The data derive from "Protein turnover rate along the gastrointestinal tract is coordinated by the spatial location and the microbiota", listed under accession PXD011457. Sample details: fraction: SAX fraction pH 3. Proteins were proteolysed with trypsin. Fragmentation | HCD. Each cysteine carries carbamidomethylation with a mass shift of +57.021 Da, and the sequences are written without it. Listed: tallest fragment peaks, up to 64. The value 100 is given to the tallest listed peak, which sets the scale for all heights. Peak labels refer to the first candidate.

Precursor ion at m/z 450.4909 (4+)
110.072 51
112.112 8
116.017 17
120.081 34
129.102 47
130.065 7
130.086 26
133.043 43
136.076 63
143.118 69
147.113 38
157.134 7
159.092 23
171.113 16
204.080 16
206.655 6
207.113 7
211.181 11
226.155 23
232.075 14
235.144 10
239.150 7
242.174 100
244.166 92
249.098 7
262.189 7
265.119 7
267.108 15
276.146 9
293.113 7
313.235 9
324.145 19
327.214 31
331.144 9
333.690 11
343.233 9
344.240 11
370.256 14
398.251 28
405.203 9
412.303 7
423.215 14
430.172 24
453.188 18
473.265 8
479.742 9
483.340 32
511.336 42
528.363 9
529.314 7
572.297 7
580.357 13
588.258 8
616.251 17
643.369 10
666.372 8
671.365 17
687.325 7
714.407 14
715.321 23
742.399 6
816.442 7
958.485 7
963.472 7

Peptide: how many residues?
15 amino acid residues.

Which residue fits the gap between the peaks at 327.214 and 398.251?
For a gap of 71.037, the match is alanine (A), with residue mass 71.037.

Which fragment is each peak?
244.166: y2, 143.118: a2, 136.076: imm(Y), 110.072: imm(H), 129.102: y1-H2O, 133.043: imm(C(cam)), 511.336: b5, 147.113: y1, 483.340: a5, 327.214: b3, 398.251: b4, 130.086: y1-NH3, 430.172: YEH internal, 226.155: y2-H2O, 159.092: imm(W), 324.145: HW internal, 453.188: EHW internal, 616.251: YEHW internal, 671.365: b6, 204.080: CA-CO internal, 171.113: b2, 267.108: EH internal, 232.075: CA internal, 370.256: a4, 714.407: a7, 423.215: HWV internal, 333.690: y5 2+, 643.369: a6, 331.144: CAV internal, 343.233: y3, 479.742: y7 2+, 666.372: y5, 249.098: EH-H2O internal, 958.485: y7, 265.119: YE-CO internal, 293.113: YE internal, 529.314: y4, 742.399: b7

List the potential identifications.
1. AVRALCAVYEHWVPK - confident, 99%